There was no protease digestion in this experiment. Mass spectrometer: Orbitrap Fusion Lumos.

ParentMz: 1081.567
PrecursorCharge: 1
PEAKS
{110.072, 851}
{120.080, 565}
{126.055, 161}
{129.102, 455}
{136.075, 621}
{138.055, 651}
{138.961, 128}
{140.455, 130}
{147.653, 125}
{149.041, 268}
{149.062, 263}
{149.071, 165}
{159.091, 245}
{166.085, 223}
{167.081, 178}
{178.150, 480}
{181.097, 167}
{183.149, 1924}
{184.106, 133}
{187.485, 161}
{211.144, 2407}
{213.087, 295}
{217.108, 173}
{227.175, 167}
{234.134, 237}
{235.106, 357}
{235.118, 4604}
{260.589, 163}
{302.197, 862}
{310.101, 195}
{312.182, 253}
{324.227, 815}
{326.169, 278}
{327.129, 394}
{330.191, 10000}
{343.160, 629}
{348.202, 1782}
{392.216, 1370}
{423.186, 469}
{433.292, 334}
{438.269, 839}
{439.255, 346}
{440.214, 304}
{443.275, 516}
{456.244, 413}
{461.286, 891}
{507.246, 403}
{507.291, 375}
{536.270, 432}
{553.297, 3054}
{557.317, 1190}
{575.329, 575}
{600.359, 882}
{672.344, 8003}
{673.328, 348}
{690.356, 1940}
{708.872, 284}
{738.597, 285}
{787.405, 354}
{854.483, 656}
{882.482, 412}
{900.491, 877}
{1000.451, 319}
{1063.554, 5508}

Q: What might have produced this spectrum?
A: HPILNDPIY - 99%

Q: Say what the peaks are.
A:
392.216,y3+ +PIY
507.246,y4+ +D
235.118,b2+ +HP
348.202,b3+ +I
461.286,b4+ +L
575.329,b5+ +N
690.356,b6+ +D
787.405,b7+ +P
900.491,b8+ +I
443.275,b4-H2O+
557.317,b5-H2O+
672.344,b6-H2O+
673.328,b6-NH3+
882.482,b8-H2O+
433.292,a4+
1063.554,precursor-H2O+
183.149,int. PI-CO
211.144,int. PI
213.087,int. DP
227.175,int. IL
324.227,int. PIL
326.169,int. DPI
327.129,int. NDP
343.160,int. LND
438.269,int. PILN
440.214,int. LNDP
456.244,int. ILND
553.297,int. PILND
110.072,imm. H
136.075,imm. Y

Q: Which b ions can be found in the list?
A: b2, b3, b4, b5, b6, b7 and b8.

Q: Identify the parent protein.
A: Pseudouridylate synthase RPUSD2 (RPUSD2, Q8IZ73, Homo sapiens), residues 381 to 389.